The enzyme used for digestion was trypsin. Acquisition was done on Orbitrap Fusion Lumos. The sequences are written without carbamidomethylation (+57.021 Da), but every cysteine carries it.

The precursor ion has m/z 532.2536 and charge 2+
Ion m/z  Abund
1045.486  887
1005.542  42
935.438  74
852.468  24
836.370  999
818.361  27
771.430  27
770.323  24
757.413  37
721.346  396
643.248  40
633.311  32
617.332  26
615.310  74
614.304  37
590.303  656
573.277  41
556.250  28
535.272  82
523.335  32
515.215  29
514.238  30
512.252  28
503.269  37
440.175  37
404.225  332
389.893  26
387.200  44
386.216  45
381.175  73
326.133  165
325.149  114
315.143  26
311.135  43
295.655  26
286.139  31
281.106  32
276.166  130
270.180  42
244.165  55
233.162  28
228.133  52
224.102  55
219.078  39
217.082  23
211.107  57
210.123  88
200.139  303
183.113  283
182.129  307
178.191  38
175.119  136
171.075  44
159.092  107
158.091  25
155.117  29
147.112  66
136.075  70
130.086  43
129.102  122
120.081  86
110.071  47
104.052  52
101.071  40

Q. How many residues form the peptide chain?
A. The peptide has 8 residues.

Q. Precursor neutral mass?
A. Computed: 1062.493 Da. Method: (m/z − 1.00728) × 2.

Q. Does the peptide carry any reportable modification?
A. None to report.

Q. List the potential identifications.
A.
#1 QVDMWQTR (confidence 0.99)

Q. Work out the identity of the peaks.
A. a1 (101.07), imm(M) (104.05), y1-NH3 (158.09), imm(W) (159.09), y1 (175.12), a2 (200.14), b2-H2O (210.12), b2-NH3 (211.11), b2 (228.13), y2 (276.17), y4²⁺ (295.66), internal-WQ (315.14), b3-H2O (325.15), b3-NH3 (326.13), y3-H2O (386.22), y3-NH3 (387.20), y3 (404.23), y4-NH3 (573.28), y4 (590.30), b5-NH3 (643.25), y5 (721.35), b6-H2O (770.32), y6-H2O (818.36), y6 (836.37), y7 (935.44)

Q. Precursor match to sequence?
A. A theoretical m/z of 532.2531 puts the error at +0.9 ppm.

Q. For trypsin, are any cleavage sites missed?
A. Missed cleavages: none.

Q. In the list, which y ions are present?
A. y1, y2, y3, y4, y5, y6 and y7.

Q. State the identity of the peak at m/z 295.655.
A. m/z 295.655 is identified as y4²⁺, representing the last 4 residues (WQTR), charge 2+.